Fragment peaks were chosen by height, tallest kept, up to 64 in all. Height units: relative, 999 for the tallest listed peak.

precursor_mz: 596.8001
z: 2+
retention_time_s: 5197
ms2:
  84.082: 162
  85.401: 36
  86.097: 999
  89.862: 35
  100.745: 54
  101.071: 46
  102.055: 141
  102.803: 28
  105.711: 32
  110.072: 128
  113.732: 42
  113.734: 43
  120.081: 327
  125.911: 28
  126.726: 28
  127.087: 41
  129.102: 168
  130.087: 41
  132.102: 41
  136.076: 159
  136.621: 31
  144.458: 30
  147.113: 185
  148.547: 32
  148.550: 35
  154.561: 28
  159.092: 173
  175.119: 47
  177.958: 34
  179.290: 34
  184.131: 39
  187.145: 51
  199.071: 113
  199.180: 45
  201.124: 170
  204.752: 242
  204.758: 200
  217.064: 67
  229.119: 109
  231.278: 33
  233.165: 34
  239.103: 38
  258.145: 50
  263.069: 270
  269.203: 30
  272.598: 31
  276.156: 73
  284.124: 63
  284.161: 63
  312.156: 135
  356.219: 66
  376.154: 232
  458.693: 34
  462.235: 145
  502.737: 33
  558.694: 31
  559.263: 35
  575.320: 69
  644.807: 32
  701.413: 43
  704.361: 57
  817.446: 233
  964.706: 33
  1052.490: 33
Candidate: M(ox)DLLELWEK
Probability correct: 99%
Could also be: nothing close
Modifications: oxidation on M1 | Chemical formula: C54H85N11O17S | Error: +0.9 ppm | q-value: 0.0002 | Neutral mass: 1191.586 Da | Stretches of unproven order: M1-D2
Fragment annotation:
84.082	immonium K-17
86.097	immonium L/I
102.055	immonium E
129.102	y1-18
130.087	y1-17
147.113	y1
159.092	immonium W
199.071	b2-64
201.124	int DL-28
229.119	int DL
258.145	y2-18
263.069	b2
276.156	y2
312.156	b3-64
356.219	int LLE
376.154	b3
462.235	y3
575.320	y4
704.361	y5
817.446	y6

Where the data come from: The proteins had been digested by trypsin. MS used: Q Exactive.